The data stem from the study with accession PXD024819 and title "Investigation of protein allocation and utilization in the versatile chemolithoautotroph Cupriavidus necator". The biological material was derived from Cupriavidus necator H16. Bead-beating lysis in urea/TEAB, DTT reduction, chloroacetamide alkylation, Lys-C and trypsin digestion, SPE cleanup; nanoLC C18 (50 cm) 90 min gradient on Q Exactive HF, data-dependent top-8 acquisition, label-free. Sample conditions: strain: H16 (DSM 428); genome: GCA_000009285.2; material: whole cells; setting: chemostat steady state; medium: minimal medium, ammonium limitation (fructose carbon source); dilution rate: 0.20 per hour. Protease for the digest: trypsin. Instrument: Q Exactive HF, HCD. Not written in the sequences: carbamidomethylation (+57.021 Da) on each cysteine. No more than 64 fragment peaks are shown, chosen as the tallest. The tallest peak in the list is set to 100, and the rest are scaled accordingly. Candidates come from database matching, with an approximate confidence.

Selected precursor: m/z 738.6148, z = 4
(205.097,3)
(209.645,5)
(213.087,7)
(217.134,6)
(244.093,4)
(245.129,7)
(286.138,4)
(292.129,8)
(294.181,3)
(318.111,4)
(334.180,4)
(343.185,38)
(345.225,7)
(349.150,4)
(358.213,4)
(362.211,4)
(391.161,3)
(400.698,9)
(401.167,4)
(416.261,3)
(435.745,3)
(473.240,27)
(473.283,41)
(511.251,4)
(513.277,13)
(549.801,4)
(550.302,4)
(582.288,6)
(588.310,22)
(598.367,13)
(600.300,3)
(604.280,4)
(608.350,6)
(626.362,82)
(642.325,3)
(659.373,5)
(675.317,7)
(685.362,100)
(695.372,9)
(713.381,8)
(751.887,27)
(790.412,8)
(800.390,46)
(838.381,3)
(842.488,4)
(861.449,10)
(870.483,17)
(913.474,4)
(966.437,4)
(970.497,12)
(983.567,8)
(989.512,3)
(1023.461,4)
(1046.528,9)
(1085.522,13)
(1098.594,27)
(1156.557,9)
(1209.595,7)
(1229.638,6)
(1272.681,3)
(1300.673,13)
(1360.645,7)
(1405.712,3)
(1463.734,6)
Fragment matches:
  345.225 y3 +AVR
  416.261 y4 +A
  473.283 y5 +G
  588.310 y6 +D
  685.362 y7 +P
  343.185 y7²⁺
  800.390 y8 +D
  400.698 y8²⁺
  913.474 y9 +I
  970.497 y10 +G
  1085.522 y11 +D
  1156.557 y12 +A
  1360.645 y14 +GF
  513.277 b4
  626.362 b5 +I
  362.211 b6²⁺ +P
  870.483 b7 +F
  435.745 b7²⁺
  983.567 b8 +L
  1098.594 b9 +D
  549.801 b9²⁺
  1229.638 b10 +M
  1300.673 b11 +A
  1463.734 b12 +Y
  334.180 y7-H2O²⁺
  608.350 b5-H2O
  642.325 b11-NH3²⁺
  598.367 a5
  842.488 a7
  1272.681 a11
  205.097 int(GF)
  213.087 int(DP)
  217.134 int(PF-CO)
  244.093 int(ADG)
  245.129 int(PF)
  286.138 int(DGI)
  292.129 int(YQ)
  318.111 int(DMA)
  349.150 int(YQG)
  358.213 int(IPF)
  391.161 int(GFAD)
  401.167 int(DGID)
  473.240 int(PFLD)
  511.251 int(PDGAAV)
  604.280 int(PFLDM)
  675.317 int(PFLDMA)
  550.302 b9²⁺ isotope
Best hit: ERNLIPFLDMAYQGFADGIDPDGAAVR
Certainty: 99%
Elemental formula: C131H199N35O41S; Precursor error: +0.6 ppm; Matched intensity: 84%; Backbone bonds with an ion: 20 of 26; Measured neutral mass: 2950.430 Da; Stretches of unproven order: E1-L4, G14-F15, A25-R27